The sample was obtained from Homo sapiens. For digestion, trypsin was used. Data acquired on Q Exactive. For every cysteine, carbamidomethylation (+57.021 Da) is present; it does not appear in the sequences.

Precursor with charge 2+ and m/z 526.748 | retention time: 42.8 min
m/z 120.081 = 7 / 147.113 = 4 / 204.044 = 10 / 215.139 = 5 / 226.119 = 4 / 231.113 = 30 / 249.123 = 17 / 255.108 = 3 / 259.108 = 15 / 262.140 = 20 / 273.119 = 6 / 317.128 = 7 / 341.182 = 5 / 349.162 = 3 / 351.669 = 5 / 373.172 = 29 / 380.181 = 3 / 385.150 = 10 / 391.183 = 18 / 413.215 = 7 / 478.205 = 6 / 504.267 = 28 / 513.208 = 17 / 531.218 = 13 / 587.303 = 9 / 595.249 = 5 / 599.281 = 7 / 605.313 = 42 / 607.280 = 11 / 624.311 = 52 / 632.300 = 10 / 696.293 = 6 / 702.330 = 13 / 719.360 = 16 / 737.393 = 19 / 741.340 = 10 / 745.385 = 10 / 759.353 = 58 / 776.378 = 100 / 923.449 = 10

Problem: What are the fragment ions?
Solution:
- y_1, 147.11
- y_2, 262.14
- y_3, 391.18
- y_4, 504.27
- y_5, 605.31
- y_6, 719.36
- y_7, 776.38
- y_8, 923.45
- y_3-H2O, 373.17
- y_5-H2O, 587.30
- y_6-NH3, 702.33
- y_6-NH3++, 351.67
- y_7-NH3, 759.35
- y_7-NH3++, 380.18
- b_2-H2O, 259.11
- b_5-H2O, 531.22
- a_2, 249.12
- int. TL, 215.14
- int. GNT-H2O, 255.11
- int. GNT, 273.12
- imm F, 120.08

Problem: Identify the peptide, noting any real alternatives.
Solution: EFGNTLEDK 99%

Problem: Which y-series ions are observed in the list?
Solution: y1, y2, y3, y4, y5, y6, y7 and y8.

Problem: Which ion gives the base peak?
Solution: For m/z 776.378, the assignment is y_7: the last 7 residues (GNTLEDK), charge 1+.

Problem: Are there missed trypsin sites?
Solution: No, none.

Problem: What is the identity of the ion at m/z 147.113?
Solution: The ion y_1 gives the peak at m/z 147.113; it corresponds to the last residue (K), charge 1+.